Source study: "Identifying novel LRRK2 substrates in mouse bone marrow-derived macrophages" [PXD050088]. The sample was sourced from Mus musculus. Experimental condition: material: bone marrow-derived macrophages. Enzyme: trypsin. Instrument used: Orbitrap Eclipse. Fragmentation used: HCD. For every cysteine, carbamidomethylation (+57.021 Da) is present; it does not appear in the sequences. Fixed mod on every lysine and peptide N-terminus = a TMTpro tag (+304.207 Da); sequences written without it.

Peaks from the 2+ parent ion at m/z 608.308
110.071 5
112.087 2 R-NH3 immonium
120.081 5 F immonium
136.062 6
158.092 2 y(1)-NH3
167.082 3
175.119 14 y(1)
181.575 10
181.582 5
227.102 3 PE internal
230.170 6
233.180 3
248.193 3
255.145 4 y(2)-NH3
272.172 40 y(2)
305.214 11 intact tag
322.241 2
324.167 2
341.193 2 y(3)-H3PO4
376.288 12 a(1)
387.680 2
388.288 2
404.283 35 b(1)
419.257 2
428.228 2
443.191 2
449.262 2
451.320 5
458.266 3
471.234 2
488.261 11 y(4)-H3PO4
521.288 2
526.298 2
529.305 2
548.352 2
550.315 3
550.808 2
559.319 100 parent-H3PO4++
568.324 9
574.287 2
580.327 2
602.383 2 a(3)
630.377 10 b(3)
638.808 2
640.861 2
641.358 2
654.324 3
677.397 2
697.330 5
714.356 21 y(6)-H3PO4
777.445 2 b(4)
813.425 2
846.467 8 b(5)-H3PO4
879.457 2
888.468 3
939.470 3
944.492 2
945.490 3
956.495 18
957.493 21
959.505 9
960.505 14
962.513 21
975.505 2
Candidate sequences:
1. VPEFS(+79.97)PR: 0.98
Mods: phosphorylation on S5 | Formula: C46[13C]7H84N11[15N]2O17P | Calculated monoisotopic mass: 1214.6021 Da | Intensity explained: 58% | Cleavages seen: 5 of 6 | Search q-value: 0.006 | Source protein: Structure-specific endonuclease subunit SLX4 (Slx4, Q6P1D7) | Precursor neutral mass: 1214.601 Da